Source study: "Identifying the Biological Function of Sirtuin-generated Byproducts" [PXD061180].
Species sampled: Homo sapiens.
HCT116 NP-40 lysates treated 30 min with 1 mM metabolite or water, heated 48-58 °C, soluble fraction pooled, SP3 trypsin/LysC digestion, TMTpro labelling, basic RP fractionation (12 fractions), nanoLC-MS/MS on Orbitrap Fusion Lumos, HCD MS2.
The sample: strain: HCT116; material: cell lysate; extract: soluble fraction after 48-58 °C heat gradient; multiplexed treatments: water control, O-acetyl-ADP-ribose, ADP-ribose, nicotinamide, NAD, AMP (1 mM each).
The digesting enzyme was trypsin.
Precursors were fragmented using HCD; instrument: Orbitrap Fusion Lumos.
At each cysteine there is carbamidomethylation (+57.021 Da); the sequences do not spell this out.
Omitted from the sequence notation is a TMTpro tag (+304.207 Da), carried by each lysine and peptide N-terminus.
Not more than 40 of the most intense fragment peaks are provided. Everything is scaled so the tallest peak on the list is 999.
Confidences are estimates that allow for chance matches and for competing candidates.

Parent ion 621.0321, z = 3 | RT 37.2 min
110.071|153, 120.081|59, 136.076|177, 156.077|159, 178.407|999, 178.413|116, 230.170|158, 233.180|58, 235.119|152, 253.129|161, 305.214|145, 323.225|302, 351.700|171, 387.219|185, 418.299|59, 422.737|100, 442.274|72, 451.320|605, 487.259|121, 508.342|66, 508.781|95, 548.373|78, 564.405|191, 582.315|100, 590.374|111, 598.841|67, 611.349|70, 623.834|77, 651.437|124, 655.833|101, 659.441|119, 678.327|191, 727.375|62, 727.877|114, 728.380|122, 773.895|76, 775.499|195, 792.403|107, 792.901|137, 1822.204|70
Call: HLM(ox)AAEIPNIK (99%)
Modified residues: oxidation on M3
Elemental formula: C71[13C]14H143N17[15N]4O22S
Mass error: -2.3 ppm
Explained intensity: 31%
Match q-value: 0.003
Residues the ladder does not order: L2-M3, P8-N9
Annotation: imm(H) 110.07; cleaved tag 305.21; b_3 2+ 351.70; b_4 2+ 387.22; b_5 2+ 422.74; b_1 442.27; y_1 451.32; b_6 2+ 487.26; y_2 564.41; y_4 775.50